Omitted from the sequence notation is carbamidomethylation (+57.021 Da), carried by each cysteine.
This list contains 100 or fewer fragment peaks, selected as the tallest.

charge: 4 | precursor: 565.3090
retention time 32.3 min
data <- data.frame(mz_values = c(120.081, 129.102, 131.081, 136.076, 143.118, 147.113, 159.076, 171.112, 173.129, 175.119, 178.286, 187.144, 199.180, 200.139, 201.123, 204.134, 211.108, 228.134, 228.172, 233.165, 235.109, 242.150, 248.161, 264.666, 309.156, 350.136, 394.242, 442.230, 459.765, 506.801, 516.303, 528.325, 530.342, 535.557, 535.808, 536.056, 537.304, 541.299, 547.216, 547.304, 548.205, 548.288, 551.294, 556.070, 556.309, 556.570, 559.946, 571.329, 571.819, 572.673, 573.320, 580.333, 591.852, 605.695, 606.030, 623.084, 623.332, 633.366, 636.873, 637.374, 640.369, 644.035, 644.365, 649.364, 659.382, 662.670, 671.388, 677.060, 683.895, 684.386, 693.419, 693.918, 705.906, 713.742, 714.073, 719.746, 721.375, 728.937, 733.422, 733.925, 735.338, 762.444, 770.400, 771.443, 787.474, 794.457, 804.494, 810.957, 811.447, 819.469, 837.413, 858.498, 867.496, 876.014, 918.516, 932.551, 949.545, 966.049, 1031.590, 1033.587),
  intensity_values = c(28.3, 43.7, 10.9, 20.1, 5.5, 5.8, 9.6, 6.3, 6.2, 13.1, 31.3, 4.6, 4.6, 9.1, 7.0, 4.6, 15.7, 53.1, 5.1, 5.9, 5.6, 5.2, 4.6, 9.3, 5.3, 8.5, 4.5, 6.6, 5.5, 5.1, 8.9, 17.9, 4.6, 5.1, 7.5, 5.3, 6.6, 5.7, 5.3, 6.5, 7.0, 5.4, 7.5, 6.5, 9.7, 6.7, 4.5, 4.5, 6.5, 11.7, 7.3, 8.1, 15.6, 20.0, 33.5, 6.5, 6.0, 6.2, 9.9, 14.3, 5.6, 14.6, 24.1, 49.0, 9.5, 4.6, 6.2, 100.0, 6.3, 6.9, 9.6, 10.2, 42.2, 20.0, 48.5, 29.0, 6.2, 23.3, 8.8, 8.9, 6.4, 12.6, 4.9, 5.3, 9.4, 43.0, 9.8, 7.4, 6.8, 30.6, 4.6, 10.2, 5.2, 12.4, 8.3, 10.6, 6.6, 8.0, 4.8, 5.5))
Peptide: ASSDFLNLLDGLLQKDPQKR (0.99)
PTMs: none; Chemical formula: C99H164N28O32; Theoretical neutral mass: 2257.2066 Da; Error: +0.1 ppm; Explained intensity: 23%; Bonds covered: 12 of 19; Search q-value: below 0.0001; Protein match: Serine/threonine-protein kinase ULK4 (Ulk4, Q3V129); Position in protein: 249-268; Protein's organism: Mus musculus; Measured neutral mass: 2257.207 Da
Interpreted peaks: 175.119 y1; 528.325 y4; 264.666 y4++; 771.443 y6; 506.801 y8++; 591.852 y10++; 649.364 y11++; 705.906 y12++; 762.444 y13++; 819.469 y14++; 876.014 y15++; 949.545 y16++; 633.366 y16+++; 159.076 b2; 810.957 y14-NH3++; 867.496 y15-NH3++; 131.081 a2; 350.136 SDF internal; 120.081 Imm-F

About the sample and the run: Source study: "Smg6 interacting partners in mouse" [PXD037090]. Sample source (organism): Mus musculus. Sample conditions: material: chromatoid body from testis; genotype: Smg6 germ-cell conditional knockout (Ngn3-Cre); extract: DDX4 immunoprecipitation (chromatoid body isolation). The digestion used trypsin. Instrument: LTQ Orbitrap Elite, HCD.